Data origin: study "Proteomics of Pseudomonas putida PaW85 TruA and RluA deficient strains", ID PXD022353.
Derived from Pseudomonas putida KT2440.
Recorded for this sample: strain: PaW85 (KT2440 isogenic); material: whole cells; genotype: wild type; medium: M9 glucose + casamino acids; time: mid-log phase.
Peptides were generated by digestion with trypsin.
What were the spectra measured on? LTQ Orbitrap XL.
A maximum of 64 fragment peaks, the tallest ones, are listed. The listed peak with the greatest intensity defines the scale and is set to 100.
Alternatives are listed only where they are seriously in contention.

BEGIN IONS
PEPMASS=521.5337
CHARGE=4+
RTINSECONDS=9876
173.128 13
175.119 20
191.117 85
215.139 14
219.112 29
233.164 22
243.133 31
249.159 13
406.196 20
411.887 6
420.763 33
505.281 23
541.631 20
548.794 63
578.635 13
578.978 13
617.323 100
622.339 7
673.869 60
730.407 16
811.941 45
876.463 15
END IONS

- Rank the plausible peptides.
  1. AFIEYLLHSPNQPLRER [99%]

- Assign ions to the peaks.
  175.12	y1
191.12	a2
215.14	int. IE-28
219.11	b2
243.13	int. IE
406.20	int. IEY
411.89	y10(3+)
505.28	y8(2+)
541.63	y13(3+)
548.79	y9(2+)
617.32	y10(2+)
622.34	y15(3+)
673.87	y11(2+)
730.41	y12(2+)
811.94	y13(2+)
876.46	y14(2+)

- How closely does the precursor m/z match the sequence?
  m/z (calc) = 521.5325; error = +2.2 ppm.

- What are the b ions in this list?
  b2.

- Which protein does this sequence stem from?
  Acyl-CoA dehydrogenase (PP_3638, Q88GT0), residues 78 to 94.